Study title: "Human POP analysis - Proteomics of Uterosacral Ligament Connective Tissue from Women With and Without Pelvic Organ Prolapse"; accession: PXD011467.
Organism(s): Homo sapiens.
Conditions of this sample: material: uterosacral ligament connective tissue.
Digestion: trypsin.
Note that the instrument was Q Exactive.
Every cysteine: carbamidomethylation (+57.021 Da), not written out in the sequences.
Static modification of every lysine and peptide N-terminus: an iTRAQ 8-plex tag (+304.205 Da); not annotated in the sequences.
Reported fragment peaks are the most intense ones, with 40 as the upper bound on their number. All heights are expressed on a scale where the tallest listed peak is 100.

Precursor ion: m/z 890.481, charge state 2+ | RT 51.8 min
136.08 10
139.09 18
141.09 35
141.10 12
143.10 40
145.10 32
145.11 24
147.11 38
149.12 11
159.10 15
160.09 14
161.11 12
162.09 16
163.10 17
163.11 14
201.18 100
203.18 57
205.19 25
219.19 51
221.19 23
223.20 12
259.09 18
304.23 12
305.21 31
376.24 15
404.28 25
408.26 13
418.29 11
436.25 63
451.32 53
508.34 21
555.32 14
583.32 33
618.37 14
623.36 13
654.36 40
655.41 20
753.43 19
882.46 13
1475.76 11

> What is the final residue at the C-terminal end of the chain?
Residue: lysine (K).

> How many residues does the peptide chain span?
10 residues.

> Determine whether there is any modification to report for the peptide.
No reportable modification.

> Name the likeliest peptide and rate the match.
MFAVEQDGFK
Match confidence: confident
Alternative assignments: none

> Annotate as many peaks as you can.
305.21 is intact tag | 408.26 is a1 | 436.25 is b1 | 451.32 is y1 | 555.32 is a2 | 583.32 is b2 | 654.36 is b3 | 753.43 is b4 | 882.46 is b5

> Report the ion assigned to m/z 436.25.
m/z 436.25 is due to b1, that is, the first residue (M), charge 1+.

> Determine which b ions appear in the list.
b1, b2, b3, b4 and b5.

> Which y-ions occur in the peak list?
y1.